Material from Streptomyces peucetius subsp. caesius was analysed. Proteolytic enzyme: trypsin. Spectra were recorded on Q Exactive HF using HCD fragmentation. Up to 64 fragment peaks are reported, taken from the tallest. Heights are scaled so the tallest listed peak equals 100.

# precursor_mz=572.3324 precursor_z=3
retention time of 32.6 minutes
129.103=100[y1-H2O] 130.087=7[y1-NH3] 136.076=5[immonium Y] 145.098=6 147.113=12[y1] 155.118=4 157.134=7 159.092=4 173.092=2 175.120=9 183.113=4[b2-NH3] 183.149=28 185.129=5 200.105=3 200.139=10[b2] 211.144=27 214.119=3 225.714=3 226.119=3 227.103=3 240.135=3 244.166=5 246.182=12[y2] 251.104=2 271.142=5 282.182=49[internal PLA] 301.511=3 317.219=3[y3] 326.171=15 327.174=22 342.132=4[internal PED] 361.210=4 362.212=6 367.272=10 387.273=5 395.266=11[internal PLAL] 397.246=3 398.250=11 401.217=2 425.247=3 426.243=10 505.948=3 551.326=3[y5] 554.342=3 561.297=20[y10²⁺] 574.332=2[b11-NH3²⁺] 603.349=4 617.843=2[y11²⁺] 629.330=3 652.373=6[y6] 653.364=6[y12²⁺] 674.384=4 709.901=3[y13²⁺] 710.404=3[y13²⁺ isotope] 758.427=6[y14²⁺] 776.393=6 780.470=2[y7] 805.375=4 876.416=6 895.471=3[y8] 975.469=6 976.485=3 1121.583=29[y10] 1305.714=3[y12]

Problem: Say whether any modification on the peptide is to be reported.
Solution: No.

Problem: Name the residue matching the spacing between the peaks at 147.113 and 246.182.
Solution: gap=99.069; residue=valine (V); residue mass=99.068

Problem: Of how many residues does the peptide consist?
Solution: The peptide has 16 residues.

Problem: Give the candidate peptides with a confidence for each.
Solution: AKPLALPEDKTYAAVK
ID confidence: 99%

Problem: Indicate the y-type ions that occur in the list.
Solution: y1, y2, y3, y5, y6, y7, y8, y10, y11, y12, y13 and y14.